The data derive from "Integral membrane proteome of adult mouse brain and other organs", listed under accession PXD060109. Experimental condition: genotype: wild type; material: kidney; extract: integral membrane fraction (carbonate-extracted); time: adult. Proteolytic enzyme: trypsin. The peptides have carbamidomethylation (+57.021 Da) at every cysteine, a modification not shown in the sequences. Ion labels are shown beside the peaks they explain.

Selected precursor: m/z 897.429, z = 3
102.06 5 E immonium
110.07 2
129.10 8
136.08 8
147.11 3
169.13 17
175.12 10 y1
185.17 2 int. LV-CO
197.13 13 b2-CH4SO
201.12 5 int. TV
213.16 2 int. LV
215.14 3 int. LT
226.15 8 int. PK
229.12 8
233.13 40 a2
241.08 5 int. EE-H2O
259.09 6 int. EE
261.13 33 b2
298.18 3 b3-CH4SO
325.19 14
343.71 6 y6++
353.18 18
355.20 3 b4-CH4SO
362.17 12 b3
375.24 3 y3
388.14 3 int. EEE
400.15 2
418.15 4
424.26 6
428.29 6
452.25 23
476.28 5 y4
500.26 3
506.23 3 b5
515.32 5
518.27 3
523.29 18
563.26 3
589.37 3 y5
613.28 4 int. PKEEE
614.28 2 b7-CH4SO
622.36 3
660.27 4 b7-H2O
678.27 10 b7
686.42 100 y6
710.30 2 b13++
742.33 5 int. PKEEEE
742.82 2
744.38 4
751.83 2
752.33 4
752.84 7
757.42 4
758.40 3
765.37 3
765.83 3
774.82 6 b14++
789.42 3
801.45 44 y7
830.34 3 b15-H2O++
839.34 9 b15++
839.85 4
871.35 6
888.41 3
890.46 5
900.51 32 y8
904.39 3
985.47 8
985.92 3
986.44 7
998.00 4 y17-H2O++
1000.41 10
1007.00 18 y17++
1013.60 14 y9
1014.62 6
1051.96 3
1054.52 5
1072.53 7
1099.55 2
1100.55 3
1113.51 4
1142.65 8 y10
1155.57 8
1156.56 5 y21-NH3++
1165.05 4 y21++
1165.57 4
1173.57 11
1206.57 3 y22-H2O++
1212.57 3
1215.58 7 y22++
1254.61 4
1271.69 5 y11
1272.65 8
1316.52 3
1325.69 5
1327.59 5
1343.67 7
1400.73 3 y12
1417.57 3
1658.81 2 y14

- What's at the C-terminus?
  That is arginine (R).

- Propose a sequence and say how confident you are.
  1. M[+15.9949]LTGSGDPKEEEEEELVDPLTTVR - very strong, 99%

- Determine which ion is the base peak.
  m/z 686.42 is y6: the last 6 residues (PLTTVR), charge 1+.

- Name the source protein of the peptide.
  Cytochrome b-c1 complex subunit 6, mitochondrial (Uqcrh, P99028), residues 9 to 32.